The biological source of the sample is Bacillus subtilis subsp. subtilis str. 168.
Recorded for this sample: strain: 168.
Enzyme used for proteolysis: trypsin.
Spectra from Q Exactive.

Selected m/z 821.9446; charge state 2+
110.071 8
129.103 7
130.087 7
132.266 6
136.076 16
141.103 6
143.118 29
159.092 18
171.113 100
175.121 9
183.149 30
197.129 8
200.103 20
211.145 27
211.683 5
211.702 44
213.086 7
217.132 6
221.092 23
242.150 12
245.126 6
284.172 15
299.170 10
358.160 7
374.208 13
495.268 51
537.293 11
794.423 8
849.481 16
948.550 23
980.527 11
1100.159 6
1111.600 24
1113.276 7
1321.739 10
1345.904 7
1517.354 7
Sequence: YGTPLYVYDVALIR
Estimated confidence: 90%
Theoretical neutral mass: 1641.8766 Da
Share of listed intensity explained: 23%
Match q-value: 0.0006
From protein: Diaminopimelate decarboxylase (lysA, P23630)
Location: 29-42
Organism: Bacillus subtilis
Order not shown by the fragments: Y1-G2, P4-L5, Y8-I13
Explained peaks: y9 = 1111.600, y8 = 948.550, b2 = 221.092, y7 = 849.481, Imm-Y = 136.076, internal PLY = 374.208, y11 = 1321.739, y1 = 175.121, b7 = 794.423